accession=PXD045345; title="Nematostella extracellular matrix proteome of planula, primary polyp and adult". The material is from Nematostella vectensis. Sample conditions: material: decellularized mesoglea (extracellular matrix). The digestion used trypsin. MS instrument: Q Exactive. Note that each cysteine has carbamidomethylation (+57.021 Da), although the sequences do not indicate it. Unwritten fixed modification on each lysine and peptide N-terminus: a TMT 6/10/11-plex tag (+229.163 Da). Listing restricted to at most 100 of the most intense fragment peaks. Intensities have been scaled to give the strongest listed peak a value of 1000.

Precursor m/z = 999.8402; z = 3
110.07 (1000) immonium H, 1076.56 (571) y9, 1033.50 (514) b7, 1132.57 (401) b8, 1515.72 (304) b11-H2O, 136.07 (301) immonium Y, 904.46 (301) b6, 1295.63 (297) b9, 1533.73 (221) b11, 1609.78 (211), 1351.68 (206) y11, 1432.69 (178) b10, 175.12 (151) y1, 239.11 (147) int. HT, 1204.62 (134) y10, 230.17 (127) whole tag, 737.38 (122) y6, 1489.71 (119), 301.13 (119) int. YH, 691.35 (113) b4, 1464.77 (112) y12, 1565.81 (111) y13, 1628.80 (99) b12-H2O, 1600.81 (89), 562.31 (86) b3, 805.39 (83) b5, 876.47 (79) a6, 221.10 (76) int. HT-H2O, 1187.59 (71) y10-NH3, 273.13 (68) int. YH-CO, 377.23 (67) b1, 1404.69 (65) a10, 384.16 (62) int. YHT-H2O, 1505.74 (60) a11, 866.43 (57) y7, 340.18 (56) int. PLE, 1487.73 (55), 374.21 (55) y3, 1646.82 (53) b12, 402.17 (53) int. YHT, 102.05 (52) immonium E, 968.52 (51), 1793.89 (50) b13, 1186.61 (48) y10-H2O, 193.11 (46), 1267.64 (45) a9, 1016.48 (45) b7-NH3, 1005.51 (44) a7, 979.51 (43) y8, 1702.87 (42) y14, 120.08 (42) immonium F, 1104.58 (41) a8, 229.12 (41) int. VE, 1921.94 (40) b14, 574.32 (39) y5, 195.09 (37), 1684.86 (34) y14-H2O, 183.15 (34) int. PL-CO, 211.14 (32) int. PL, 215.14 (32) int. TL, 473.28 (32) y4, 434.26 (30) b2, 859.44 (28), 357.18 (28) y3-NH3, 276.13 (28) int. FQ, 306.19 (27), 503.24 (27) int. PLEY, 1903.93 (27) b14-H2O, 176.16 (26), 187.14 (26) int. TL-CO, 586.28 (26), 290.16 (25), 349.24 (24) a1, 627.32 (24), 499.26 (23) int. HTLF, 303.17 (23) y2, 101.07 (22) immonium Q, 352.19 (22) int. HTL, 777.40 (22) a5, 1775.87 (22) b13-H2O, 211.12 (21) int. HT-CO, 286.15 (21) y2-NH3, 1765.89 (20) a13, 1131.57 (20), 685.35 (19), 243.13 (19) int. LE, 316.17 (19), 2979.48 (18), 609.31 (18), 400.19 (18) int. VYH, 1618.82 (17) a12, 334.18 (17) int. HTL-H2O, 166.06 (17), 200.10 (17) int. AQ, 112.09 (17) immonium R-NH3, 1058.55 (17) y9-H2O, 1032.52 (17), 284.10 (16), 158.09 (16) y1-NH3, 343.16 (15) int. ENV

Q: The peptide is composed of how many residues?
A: Residue count: 23.

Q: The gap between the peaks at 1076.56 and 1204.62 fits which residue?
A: The separation is 128.06, consistent with glutamine (Q) at residue mass 128.06.

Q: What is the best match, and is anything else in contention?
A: FGQENVEVYHTLFQPLEYTVAQR
Reliability: almost certain

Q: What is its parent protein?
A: thioredoxin-disulfide reductase (NADPH) (NEMVEDRAFT_v1g188544, A7SDH7), residues 490 to 512.

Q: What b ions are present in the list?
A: b1, b2, b3, b4, b5, b6, b7, b8, b9, b10, b11, b12, b13 and b14.

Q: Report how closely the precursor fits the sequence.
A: The error is -8.2 ppm, given a calculated m/z of 999.8484.

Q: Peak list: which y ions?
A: y1, y2, y3, y4, y5, y6, y7, y8, y9, y10, y11, y12, y13 and y14.